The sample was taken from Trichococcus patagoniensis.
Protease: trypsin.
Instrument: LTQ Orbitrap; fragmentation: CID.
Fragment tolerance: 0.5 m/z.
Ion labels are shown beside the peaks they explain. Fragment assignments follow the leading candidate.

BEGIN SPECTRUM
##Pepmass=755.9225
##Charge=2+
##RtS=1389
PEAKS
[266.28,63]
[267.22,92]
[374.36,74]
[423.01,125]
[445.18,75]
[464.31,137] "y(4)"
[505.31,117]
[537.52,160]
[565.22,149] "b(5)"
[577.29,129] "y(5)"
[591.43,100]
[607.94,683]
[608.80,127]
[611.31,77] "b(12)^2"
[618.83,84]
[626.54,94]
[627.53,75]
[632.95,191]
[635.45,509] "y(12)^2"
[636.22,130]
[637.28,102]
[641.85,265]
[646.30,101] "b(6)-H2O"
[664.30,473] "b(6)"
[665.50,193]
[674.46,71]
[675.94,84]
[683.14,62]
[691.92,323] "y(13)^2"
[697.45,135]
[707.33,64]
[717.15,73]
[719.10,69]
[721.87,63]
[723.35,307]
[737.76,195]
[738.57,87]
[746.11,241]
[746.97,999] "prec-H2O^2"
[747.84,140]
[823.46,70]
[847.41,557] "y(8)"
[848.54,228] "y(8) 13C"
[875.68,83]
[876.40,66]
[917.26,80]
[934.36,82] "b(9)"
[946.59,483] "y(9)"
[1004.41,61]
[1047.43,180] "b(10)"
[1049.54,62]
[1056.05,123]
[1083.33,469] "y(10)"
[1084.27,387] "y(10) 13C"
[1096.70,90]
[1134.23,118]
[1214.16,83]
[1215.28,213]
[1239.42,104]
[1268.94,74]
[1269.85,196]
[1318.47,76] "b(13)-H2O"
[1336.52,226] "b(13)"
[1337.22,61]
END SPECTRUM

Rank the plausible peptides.
  KLSVHVGNVLSSDR (secure, 99%)

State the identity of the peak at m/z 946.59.
That's y(9) at m/z 946.59, in other words the last 9 residues (VGNVLSSDR), charge 1+.